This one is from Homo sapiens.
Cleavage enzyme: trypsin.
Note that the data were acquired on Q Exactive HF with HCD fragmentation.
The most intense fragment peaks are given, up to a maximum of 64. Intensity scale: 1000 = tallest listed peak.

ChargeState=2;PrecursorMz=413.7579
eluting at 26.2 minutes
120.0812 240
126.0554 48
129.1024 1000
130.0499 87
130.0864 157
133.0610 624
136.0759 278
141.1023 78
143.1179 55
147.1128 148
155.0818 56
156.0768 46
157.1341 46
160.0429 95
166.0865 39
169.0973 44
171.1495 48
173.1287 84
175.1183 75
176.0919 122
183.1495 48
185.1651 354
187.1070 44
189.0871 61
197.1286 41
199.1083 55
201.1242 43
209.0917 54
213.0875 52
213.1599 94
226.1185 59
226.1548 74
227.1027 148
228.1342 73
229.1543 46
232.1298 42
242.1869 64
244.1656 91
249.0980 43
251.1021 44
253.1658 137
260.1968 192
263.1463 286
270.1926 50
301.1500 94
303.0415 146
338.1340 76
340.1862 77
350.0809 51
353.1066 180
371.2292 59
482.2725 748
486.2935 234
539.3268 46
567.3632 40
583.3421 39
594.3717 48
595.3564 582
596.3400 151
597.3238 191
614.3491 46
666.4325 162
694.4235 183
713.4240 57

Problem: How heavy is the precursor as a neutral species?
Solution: First m/z − 1.00728, then × 2: 825.501 Da.

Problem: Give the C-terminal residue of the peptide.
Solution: Lysine (K)

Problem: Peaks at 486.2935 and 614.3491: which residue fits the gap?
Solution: Here the gap is 128.0556, a match for glutamine (Q) with its residue mass of 128.0586.

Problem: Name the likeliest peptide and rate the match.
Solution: IVQPELK
Reliability: 0.99
Competing matches: n/a

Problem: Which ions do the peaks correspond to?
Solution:
147.1128 → y1
260.1968 → y2
486.2935 → y4
614.3491 → y5
713.4240 → y6
213.1599 → b2
129.1024 → y1-18
130.0864 → y1-17
242.1869 → y2-18
371.2292 → y3-18
596.3400 → y5-18
597.3238 → y5-17
185.1651 → a2

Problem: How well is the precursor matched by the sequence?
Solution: m/z calculated: 413.7553. Resulting error: +6.3 ppm.

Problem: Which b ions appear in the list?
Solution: b2.

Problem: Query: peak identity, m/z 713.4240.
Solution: The m/z 713.4240 peak is y6, meaning the last 6 residues (VQPELK), charge 1+.